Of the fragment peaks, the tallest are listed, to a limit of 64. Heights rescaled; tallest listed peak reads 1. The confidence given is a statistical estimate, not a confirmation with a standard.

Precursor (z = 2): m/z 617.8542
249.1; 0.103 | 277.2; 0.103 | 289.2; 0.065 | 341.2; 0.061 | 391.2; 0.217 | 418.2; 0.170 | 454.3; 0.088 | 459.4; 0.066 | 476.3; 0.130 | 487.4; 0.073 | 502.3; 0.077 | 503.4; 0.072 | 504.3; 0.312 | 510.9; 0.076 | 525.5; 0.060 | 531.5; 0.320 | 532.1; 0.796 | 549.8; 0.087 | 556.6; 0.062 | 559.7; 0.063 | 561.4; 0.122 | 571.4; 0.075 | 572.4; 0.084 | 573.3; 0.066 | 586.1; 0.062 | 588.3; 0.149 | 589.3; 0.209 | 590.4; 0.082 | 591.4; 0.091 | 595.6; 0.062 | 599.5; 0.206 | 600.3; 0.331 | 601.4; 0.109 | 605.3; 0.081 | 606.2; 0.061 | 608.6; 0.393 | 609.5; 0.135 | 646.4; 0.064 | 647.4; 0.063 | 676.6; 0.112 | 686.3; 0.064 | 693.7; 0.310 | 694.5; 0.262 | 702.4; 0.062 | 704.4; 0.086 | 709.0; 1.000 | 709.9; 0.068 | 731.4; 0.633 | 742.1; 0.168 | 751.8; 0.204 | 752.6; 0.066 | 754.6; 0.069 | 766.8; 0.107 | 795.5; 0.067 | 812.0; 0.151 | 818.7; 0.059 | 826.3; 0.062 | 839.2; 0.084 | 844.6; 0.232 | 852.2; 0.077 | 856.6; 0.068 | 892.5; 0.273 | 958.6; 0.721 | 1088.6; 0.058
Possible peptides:
1) IYNLLSIEAAK | confident, 99%
Modifications: none | Chemical formula: C57H95N13O17 | Calculated mass: 1233.6969 Da | Precursor error: -2.5 ppm | Matched intensity: 41% | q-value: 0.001 | Neutral mass: 1233.694 Da
Ion assignments:
249.1  a2+
277.2  b2+
289.2  y3+
391.2  b3+
418.2  y4+
476.3  a4+
487.4  b4-NH3+
504.3  b4+
531.5  y5+
561.4  y10++
589.3  a5+
600.3  b5-NH3+ or y6-H2O+
608.6  precursor-H2O++
686.3  b6-H2O+
704.4  b6+
731.4  y7+
844.6  y8+
958.6  y9+
1088.6  b10+

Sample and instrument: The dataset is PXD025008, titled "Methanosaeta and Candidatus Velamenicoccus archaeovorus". The sample: run type: fraction series; organism: Methanosaeta and Candidatus Velamenicoccus archaeovorus (enrichment culture); material: cells; medium: methanogenic medium with limonene as carbon source; fraction: gel slice 10. The peptides come from proteins digested with trypsin. How were the spectra acquired? On LTQ Orbitrap Velos, using CID. Fragments were measured at unit resolution, so match them within 0.5 m/z.